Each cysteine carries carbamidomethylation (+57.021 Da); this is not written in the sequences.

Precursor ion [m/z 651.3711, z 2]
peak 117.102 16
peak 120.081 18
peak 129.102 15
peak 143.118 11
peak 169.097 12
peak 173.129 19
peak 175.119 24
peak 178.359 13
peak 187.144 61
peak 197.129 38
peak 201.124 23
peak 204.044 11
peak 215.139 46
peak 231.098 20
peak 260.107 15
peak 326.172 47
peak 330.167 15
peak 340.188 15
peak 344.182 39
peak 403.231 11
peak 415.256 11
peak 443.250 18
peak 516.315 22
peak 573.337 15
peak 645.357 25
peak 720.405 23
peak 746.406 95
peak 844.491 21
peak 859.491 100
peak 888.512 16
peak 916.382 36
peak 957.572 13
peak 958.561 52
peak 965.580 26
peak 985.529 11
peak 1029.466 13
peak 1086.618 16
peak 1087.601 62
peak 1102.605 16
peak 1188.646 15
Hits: {"LTEVLTEIVER": 0.99}
PTMs: none; Molecular formula: C57H100N14O20; Monoisotopic mass: 1300.7238 Da; Precursor mass error: +2.9 ppm; Intensity explained: 65%; Bond coverage: 9 of 10; Measured neutral mass: 1300.728 Da
Labelled peaks: {"y1": 175.119, "a2": 187.144, "b2-H2O": 197.129, "b2": 215.139, "int. TE": 231.098, "b3-H2O": 326.172, "int. TEV": 330.167, "b3": 344.182, "y3": 403.231, "a4": 415.256, "b4": 443.250, "y4": 516.315, "y5": 645.357, "y6": 746.406, "y7": 859.491, "y8": 958.561, "y9": 1087.601, "y10": 1188.646}

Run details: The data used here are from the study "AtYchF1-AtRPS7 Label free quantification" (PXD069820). Sample origin: Arabidopsis thaliana. Recorded for this sample: material: whole seedlings; time: 11 days old. Cleaved with trypsin. Fragment spectra were generated by HCD and measured on Orbitrap Fusion Lumos.